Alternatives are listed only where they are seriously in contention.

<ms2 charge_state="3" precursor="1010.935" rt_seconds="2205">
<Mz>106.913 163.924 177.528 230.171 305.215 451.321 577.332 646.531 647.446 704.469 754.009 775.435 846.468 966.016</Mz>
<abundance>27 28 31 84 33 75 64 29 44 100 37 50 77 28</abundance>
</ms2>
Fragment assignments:
- 305.215: tag ion
- 451.321: y1
- 577.332: b3
- 647.446: y3
- 704.469: y4
- 775.435: b5
- 846.468: b6
Putative IDs:
- [TMTpro]-GQSPTAPGPTK[TMTpro]DQGAVLLGPVK[TMTpro], probable
Molecular formula: C117[13C]21H231N29[15N]6O39 | Calculated monoisotopic mass: 3029.7695 Da | Share of listed intensity explained: 63% | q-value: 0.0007 | Protein: Microtubule-associated protein 6 (Map6, Q7TSJ2) | Precursor neutral mass: 3029.783 Da | Residues whose order the peaks leave open: G1-S3, P4-T5, P7-L18, P20-V21

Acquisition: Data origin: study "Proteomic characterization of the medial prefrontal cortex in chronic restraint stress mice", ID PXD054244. Organism: Mus musculus. The digestion used trypsin. Acquisition was done on Orbitrap Fusion Lumos.